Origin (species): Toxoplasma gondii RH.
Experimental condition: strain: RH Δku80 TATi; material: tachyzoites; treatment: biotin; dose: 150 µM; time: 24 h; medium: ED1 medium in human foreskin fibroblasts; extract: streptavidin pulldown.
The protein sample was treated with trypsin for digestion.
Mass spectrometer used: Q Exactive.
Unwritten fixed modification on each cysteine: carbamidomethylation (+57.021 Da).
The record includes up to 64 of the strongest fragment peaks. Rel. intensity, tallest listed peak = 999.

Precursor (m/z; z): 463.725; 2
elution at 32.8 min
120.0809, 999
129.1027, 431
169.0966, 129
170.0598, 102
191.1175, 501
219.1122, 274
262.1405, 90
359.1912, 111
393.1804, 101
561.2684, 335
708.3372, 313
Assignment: AFFPAMDK, probability 0.99
Modified residues: none
Bonds covered: 4 of 7
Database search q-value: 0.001
From protein: Choline transporter-like protein (BN1205_051530, B9Q3S1)
Position in protein: 551-558
Order not shown by the fragments: A1-F2, P4-A5, D7-K8
Peaks accounted for: y2 = 262.1405, y3 = 393.1804, y5 = 561.2684, y6 = 708.3372, b2 = 219.1122, y1-H2O = 129.1027, a2 = 191.1175, internal PA = 169.0966, imm(F) = 120.0809